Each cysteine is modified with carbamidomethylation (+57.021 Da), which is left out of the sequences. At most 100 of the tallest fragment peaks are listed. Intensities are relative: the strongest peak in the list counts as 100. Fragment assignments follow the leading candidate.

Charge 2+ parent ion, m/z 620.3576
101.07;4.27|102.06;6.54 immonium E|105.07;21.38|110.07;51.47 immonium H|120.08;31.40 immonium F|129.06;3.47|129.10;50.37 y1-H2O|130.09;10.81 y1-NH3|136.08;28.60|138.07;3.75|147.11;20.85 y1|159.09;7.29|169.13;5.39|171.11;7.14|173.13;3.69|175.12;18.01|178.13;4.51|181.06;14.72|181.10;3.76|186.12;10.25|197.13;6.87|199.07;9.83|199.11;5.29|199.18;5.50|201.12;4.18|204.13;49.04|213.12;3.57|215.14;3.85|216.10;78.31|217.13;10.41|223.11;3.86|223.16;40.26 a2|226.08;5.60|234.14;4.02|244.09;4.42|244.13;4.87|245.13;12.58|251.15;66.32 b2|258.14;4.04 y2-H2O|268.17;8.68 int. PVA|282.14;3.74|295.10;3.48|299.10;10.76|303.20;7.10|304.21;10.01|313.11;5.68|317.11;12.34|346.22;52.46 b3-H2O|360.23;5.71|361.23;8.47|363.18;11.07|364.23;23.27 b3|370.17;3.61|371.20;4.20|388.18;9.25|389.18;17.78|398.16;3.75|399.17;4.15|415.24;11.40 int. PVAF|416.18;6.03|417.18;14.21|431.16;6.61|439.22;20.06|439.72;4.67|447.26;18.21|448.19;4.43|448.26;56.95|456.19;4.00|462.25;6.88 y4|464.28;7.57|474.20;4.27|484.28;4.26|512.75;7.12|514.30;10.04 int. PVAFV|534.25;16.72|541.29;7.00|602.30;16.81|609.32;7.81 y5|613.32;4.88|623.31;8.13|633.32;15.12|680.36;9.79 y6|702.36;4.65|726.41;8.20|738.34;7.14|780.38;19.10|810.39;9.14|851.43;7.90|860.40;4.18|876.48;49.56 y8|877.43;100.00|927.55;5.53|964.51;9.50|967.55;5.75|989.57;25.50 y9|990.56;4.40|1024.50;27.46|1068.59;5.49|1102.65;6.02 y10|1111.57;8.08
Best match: HLIPVAFVSEK
ID confidence: high
Modifications: none; Chemical formula: C59H94N14O15; Monoisotopic mass: 1238.7023 Da; Precursor error: -1.3 ppm; Intensity explained: 35%; From protein: Adherens junction-associated protein 1 (Ajap1, A2ALI5); Location: 396-406; Order not shown by the fragments: P4-V5, V8-E10

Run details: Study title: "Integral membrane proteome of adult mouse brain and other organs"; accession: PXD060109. The sample comes from Mus musculus. Recorded for this sample: genotype: wild type; material: forebrain; extract: integral membrane fraction (carbonate-extracted); time: adult. Digestion: trypsin.